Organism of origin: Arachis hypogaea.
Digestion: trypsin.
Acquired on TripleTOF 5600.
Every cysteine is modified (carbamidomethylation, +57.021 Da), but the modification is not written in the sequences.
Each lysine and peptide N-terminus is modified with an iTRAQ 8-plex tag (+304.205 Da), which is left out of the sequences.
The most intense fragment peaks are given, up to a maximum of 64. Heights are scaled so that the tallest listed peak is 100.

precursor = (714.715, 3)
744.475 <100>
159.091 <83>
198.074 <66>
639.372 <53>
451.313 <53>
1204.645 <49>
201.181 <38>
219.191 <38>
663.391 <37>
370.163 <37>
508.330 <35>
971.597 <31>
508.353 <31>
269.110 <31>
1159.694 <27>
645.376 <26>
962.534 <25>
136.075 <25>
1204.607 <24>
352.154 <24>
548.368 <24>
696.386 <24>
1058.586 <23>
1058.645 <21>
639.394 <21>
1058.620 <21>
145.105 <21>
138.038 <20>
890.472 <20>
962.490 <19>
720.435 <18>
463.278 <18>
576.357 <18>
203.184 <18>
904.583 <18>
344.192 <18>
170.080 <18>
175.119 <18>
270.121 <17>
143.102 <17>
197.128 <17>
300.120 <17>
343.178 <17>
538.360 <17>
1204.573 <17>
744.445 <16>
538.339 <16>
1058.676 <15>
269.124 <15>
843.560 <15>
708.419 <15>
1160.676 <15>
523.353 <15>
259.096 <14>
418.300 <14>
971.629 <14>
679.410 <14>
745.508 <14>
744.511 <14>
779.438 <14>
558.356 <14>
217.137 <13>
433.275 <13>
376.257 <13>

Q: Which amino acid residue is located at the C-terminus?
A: Lysine, i.e. K.

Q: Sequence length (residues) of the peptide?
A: The peptide is 14 residues long.

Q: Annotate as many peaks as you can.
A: y1+ 451.313, y2+ 508.330, y3+ 639.372, b2+ 463.278, b3+ 576.357, b4+ 663.391, b7+ 962.490, b9+ 1204.645, b3-H2O+ 558.356, b4-H2O+ 645.376, a3+ 548.368, imm. W 159.091

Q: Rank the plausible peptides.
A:
  ASLSPSDLEWIMGK, 99%

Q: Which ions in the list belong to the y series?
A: y1, y2 and y3.

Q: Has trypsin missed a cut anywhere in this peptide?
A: Zero missed sites.

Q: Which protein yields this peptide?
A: Amidohydrolase-related domain-containing protein (Ahy_A04g017234, A0A445DAH0), residues 312 to 325.

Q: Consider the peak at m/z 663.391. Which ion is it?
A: What appears at m/z 663.391 is b4+, namely the first 4 residues (ASLS), charge 1+.